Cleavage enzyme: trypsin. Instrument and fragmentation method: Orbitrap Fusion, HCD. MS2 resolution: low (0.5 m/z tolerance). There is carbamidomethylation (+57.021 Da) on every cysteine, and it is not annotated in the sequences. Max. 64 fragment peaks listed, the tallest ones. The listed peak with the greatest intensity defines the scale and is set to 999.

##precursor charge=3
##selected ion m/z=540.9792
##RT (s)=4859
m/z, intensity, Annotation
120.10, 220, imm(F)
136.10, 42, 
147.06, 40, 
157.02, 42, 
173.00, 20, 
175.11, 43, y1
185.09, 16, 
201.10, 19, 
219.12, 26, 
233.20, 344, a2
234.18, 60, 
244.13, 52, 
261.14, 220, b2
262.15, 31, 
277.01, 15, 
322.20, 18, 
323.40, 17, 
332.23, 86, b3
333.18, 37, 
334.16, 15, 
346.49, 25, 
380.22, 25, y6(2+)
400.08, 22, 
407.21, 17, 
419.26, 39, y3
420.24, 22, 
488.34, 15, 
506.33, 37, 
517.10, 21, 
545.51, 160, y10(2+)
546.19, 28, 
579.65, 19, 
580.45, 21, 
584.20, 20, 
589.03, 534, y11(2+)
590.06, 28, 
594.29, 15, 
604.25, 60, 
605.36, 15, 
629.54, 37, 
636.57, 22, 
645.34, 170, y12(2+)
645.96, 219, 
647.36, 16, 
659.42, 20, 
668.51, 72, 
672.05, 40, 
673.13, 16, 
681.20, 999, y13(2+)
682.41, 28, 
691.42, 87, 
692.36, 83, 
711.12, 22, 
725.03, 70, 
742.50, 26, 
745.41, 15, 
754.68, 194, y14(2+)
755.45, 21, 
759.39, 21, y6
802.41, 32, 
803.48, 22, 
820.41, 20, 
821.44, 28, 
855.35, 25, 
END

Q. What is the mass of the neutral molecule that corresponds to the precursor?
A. 1619.916 Da; that is (m/z − 1.00728) times 3.

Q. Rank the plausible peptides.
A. {"LFALSGSSVIARPFR": 0.99}